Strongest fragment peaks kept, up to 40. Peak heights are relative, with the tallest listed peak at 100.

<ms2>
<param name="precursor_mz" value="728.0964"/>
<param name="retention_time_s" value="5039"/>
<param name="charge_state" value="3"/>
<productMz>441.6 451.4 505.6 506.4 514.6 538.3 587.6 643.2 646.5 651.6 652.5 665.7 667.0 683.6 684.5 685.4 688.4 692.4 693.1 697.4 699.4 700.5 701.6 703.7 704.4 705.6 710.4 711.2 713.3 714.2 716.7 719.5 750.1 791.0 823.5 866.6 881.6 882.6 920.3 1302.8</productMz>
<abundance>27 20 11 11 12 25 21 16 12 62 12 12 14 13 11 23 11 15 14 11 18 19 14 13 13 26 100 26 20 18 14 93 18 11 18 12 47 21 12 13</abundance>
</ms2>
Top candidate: [TMTpro]-VLEQLTGQQPVFSK[TMTpro]
Chance of being right: 99%
Runners-up: none in contention
PTMs: a TMTpro tag on the N-terminus and a TMTpro tag on K14; Molecular formula: C87[13C]14H166N20[15N]4O28; Explained intensity: 32%; Bond coverage: 6 of 13; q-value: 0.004; Protein match: Large ribosomal subunit protein uL5 (RpL11, P46222); Observed mass: 2181.267 Da
Peak identities:
451.4: y1
538.3: y2
685.4: y3
881.6: y5
441.6: y5++
505.6: y6++
646.5: b3
587.6: b8++
651.6: b9++
866.6: b13++
882.6: y5 isotope

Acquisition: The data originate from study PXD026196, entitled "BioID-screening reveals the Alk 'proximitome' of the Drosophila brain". The origin of the sample is Drosophila melanogaster. Sample conditions: material: larval brain; extract: streptavidin pull-down of biotinylated proteins. Protease for the digest: trypsin. Recorded with CID fragmentation (instrument: Orbitrap Fusion Lumos). Expect fragment mass errors of up to 0.5 m/z.